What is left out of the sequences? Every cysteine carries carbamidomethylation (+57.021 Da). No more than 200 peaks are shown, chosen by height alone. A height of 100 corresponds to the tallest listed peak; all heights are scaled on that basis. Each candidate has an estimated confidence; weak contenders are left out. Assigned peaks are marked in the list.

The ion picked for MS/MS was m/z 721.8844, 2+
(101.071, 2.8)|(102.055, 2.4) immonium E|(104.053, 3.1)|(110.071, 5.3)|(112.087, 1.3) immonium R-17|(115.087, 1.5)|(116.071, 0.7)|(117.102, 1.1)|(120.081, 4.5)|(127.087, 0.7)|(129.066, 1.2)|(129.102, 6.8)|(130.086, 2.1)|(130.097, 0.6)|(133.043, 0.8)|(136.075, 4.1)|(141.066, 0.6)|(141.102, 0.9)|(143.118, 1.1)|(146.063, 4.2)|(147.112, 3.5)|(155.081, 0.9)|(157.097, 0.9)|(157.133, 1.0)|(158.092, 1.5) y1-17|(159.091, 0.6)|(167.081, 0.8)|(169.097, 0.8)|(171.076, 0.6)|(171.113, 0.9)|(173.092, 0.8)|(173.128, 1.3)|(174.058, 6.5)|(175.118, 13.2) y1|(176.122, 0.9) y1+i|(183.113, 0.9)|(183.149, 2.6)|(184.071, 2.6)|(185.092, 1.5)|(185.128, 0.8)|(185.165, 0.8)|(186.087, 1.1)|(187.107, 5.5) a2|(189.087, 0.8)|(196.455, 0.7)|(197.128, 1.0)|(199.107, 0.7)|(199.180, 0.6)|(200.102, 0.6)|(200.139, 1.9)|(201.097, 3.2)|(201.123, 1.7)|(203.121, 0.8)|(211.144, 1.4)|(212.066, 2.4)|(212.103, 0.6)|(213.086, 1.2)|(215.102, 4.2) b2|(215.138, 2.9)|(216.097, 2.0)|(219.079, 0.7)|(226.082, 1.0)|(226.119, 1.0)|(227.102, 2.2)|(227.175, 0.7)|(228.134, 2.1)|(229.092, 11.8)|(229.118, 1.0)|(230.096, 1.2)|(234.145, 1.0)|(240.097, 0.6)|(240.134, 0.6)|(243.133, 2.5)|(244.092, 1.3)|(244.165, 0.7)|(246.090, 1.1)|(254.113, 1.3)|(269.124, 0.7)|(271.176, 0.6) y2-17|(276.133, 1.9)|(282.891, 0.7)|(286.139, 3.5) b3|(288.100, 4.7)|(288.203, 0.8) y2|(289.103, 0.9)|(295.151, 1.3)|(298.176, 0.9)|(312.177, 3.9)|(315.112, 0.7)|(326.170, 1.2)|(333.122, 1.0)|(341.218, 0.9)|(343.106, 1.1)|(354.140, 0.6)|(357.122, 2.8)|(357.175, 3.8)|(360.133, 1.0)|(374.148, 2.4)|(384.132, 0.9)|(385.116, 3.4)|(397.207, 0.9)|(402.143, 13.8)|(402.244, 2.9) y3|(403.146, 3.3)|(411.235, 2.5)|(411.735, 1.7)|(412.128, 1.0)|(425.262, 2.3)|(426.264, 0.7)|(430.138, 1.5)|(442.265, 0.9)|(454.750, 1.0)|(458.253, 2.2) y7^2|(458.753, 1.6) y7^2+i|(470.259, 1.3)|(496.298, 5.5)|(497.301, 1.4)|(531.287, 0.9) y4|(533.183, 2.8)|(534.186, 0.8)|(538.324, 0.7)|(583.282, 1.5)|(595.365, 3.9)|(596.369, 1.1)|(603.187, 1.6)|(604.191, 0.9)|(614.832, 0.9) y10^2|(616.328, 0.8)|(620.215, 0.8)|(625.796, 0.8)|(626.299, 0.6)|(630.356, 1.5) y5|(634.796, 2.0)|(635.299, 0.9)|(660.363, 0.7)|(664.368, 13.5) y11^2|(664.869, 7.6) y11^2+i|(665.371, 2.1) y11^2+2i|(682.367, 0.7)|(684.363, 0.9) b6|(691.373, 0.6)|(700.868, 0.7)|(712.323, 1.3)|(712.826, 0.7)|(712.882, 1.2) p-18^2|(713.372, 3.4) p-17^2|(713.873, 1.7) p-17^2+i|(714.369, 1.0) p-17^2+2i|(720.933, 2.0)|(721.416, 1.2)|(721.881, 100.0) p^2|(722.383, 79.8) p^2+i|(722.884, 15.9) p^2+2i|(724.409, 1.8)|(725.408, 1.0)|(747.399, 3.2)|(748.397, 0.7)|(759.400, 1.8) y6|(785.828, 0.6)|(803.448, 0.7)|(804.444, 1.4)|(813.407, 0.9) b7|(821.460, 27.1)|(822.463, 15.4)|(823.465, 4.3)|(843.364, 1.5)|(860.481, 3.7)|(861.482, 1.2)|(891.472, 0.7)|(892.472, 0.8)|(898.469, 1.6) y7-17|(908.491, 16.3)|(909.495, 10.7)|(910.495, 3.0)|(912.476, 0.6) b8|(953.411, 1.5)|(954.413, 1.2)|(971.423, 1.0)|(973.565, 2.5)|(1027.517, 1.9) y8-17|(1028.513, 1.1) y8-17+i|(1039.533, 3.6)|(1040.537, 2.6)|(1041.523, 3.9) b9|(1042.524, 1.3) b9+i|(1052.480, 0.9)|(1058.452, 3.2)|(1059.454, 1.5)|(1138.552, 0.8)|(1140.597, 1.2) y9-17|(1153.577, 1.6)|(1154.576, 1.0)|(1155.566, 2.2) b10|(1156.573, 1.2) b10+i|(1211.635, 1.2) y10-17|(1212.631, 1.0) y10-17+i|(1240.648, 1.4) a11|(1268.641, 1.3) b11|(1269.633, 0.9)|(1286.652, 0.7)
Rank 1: DVALEREVENLR
Estimated confidence: near certain
Modifications: none | Chemical formula: C60H103N19O22 | Precursor mass error: +1.2 ppm | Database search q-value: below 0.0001 | Source protein: Periplakin (PPL, A0A671V0I1) | Taxon: Sparus aurata
Probable co-eluting peptide: IENLLISNQGTIK (2+), giving y1 147.112, b2 243.133, b3 357.175, b4 470.259, y6 660.363, y7 747.399, y8 860.481, y9 973.565

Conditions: The sample was taken from Sparus aurata. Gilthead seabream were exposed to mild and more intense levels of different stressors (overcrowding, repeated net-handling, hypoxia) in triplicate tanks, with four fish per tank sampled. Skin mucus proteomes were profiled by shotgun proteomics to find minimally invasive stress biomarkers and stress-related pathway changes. The sample: material: skin mucus; treatment: hypoxia. The enzyme used for digestion was trypsin. Instrument for these spectra: Q Exactive.